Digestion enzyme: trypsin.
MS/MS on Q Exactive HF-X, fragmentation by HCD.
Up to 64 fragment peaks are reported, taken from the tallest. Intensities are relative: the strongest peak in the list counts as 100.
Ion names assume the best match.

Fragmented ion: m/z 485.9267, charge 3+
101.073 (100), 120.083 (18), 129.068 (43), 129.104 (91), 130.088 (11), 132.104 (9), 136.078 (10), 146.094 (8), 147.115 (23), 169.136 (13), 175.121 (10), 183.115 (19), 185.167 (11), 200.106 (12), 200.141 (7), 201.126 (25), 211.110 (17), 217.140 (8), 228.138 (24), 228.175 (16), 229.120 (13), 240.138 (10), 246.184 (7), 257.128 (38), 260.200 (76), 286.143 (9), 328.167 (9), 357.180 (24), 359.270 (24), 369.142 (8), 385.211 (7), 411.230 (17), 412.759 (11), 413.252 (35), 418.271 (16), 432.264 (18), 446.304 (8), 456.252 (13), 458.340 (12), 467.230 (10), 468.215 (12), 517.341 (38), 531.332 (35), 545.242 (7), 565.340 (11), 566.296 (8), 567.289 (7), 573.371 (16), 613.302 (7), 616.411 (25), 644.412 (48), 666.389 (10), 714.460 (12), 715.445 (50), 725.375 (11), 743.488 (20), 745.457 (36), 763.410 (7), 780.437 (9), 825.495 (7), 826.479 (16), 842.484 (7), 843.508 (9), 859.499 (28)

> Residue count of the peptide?
The peptide is 13 residues long.

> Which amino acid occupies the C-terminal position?
Lysine (K)

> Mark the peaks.
147.12 is y1 | 260.20 is y2 | 418.27 is y4 | 565.34 is y5 | 666.39 is y6 | 780.44 is y7 | 129.10 is y1-H2O | 130.09 is y1-NH3 | 201.13 is y4-NH3++ | 763.41 is y7-NH3 | 240.14 is b2-H2O | 545.24 is b5-H2O | 120.08 is immonium F

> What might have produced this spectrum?
1) EKMSSLNTFSAIK (99%)

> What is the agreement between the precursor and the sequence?
The theoretical value, m/z 485.9219, yields a relative error of +9.8 ppm.